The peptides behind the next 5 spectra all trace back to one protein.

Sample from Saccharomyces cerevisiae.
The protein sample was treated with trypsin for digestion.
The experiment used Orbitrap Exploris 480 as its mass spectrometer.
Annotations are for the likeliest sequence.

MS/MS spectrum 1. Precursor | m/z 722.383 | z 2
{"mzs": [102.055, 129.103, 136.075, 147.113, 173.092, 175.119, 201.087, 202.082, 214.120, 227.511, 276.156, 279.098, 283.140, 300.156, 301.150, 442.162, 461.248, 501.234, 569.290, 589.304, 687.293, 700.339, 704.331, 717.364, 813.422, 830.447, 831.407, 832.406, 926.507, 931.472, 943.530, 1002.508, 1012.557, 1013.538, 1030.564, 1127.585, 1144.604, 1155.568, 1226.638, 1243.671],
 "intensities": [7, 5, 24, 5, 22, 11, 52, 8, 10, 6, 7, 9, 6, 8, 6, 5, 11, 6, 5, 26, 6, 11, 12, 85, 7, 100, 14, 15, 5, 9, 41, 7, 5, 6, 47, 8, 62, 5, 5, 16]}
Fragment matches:
| m/z | ion |
|---|---|
| 175.119 | y1 +R |
| 461.248 | y4 +NTA |
| 589.304 | y5 +Q |
| 717.364 | y6 +Q |
| 830.447 | y7 +I |
| 943.530 | y8 +L |
| 1030.564 | y9 +S |
| 1144.604 | y10 +N |
| 1243.671 | y11 +V |
| 201.087 | b2 +AQ(deam) |
| 300.156 | b3 +V |
| 501.234 | b5 +NS |
| 700.339 | y6-NH3 |
| 813.422 | y7-NH3 |
| 926.507 | y8-NH3 |
| 1012.557 | y9-H2O |
| 1013.538 | y9-NH3 |
| 1127.585 | y10-NH3 |
| 1226.638 | y11-NH3 |
| 173.092 | a2 |
| 202.082 | NS internal |
| 214.120 | VN internal |
| 283.140 | VNS-H2O internal |
| 301.150 | VNS internal |
Putative IDs:
1) AQ(deam)VNSLIQQNTAR, 0.98

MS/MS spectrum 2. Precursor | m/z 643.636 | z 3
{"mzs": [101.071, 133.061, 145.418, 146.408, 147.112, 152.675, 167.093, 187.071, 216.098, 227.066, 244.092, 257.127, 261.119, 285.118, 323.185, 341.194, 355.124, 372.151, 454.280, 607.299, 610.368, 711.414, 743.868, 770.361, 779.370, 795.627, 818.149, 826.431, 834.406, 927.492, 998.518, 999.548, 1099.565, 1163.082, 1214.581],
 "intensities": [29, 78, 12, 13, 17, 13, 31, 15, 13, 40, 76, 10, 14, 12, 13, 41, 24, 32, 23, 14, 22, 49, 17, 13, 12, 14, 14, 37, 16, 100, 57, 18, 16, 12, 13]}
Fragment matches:
| m/z | ion |
|---|---|
| 147.112 | y1 +K |
| 341.194 | y2 +H(cam) |
| 454.280 | y3 +I |
| 610.368 | y5 +GV |
| 711.414 | y6 +T |
| 826.431 | y7 +D |
| 927.492 | y8 +T |
| 998.518 | y9 +A |
| 1099.565 | y10 +T |
| 743.868 | y14^2+ |
| 779.370 | y15^2+ +A |
| 244.092 | b2 +DQ |
| 372.151 | b3 +Q |
| 323.185 | y2-H2O |
| 770.361 | y15-H2O^2+ |
| 834.406 | y16-H2O^2+ |
| 227.066 | b2-NH3 |
| 355.124 | b3-NH3 |
| 216.098 | a2 |
| 187.071 | GE internal |
| 101.071 | Imm-Q |
Putative IDs:
1) DQQAGESNTATDTGVIH(cam)K, 0.90

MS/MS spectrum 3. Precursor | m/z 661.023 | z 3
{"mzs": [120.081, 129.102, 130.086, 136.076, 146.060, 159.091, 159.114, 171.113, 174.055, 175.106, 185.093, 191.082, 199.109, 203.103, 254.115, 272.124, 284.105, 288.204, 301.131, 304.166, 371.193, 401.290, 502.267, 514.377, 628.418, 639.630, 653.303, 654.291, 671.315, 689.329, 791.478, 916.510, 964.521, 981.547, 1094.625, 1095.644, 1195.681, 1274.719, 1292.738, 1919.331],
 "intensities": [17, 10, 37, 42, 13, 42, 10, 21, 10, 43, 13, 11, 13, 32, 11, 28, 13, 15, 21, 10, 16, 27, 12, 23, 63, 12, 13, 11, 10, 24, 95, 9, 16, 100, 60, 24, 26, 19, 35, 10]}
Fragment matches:
| m/z | ion |
|---|---|
| 288.204 | y2 +LR |
| 401.290 | y3 +L |
| 514.377 | y4 +L |
| 628.418 | y5 +N |
| 791.478 | y6 +Y |
| 981.547 | y7 +W(kyn) |
| 1094.625 | y8 +L |
| 1195.681 | y9 +T |
| 1292.738 | y10 +P |
| 203.103 | b2 +TT |
| 689.329 | b6 |
| 964.521 | y7-NH3 |
| 1274.719 | y10-H2O |
| 185.093 | b2-H2O |
| 272.124 | b3-H2O |
| 371.193 | b4-H2O |
| 671.315 | b6-H2O |
| 175.106 | a2 |
| 171.113 | PT-CO internal |
| 199.109 | PT internal |
| 301.131 | WN internal |
| 304.166 | LW(kyn) internal |
| 502.267 | PTLW(kyn) internal |
| 136.076 | Imm-Y |
| 159.091 | Imm-W |
Putative IDs:
1) TTSVWNPTLW(kyn)YNLLLR, 0.90

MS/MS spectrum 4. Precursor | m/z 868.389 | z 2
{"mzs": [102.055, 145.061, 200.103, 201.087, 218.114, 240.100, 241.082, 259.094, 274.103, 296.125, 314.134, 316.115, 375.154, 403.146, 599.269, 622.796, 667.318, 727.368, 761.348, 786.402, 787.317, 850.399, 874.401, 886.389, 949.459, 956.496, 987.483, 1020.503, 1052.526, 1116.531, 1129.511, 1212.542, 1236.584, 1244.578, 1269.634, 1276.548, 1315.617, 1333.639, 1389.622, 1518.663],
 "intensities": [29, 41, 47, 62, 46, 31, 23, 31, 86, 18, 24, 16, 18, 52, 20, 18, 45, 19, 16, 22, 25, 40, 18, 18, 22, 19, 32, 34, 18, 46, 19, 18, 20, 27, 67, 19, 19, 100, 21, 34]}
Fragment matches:
| m/z | ion |
|---|---|
| 218.114 | y2 +QA |
| 850.399 | y7 |
| 949.459 | y8 +V |
| 1020.503 | y9 +A |
| 1236.584 | y11 +SE |
| 1333.639 | y12 +P |
| 667.318 | y12^2+ |
| 145.061 | b2 +SG |
| 274.103 | b3 +E |
| 403.146 | b4 +E |
| 787.317 | b8 |
| 886.389 | b9 +V |
| 1129.511 | b11 +DK |
| 1276.548 | b12 +M(ox) |
| 1389.622 | b13 +I |
| 1518.663 | b14 +E |
| 200.103 | y2-H2O |
| 201.087 | y2-NH3 |
| 786.402 | y7-CH4SO |
| 1269.634 | y12-CH4SO |
| 1315.617 | y12-H2O |
| 1212.542 | b12-CH4SO |
| 375.154 | a4 |
| 241.082 | EE-H2O internal |
| 259.094 | EE internal |
| 296.125 | EPS-H2O internal |
| 314.134 | EPS internal |
| 316.115 | GEE internal |
| 599.269 | PSEAVD internal |
| 102.055 | Imm-E |
Putative IDs:
1) SGEEPSEAVDKM(ox)IEQA, 0.99

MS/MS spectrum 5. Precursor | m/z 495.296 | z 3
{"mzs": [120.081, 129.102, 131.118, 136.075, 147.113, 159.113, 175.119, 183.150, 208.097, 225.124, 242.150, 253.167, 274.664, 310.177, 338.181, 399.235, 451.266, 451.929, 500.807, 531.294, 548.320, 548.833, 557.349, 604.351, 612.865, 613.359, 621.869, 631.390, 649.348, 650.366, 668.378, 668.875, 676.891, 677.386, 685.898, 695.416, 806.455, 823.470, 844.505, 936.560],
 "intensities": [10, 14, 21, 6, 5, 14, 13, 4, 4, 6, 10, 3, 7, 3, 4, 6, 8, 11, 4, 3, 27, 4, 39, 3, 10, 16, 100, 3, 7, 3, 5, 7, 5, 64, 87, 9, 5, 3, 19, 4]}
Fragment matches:
| m/z | ion |
|---|---|
| 175.119 | y1 +R |
| 338.181 | y2 +Y |
| 451.266 | y3 +L |
| 548.320 | y4 +P |
| 274.664 | y4^2+ |
| 844.505 | y7 +PAK |
| 500.807 | y8^2+ +R |
| 557.349 | y9^2+ +I |
| 621.869 | y10^2+ +E |
| 685.898 | y11^2+ +Q |
| 242.150 | b2 +LQ |
| 936.560 | b8 |
| 531.294 | y4-NH3 |
| 548.833 | y9-NH3^2+ |
| 612.865 | y10-H2O^2+ |
| 613.359 | y10-NH3^2+ |
| 676.891 | y11-H2O^2+ |
| 677.386 | y11-NH3^2+ |
| 225.124 | b2-NH3 |
| 399.235 | EIR internal |
| 136.075 | Imm-Y |
Putative IDs:
1) LQEIRPAKPLYR, 0.99

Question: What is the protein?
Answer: Mitochondrial escape protein 2 (YME2, P32843).

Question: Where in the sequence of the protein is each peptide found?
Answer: DQQAGESNTATDTGVIHK (53-70), TTSVWNPTLWYNLLLR (86-101), AQVNSLIQQNTAR (153-165), SGEEPSEAVDKMIEQA (672-687), LQEIRPAKPLYR (758-769).

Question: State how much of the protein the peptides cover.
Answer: Coverage: 75 of 850 residues, 9%.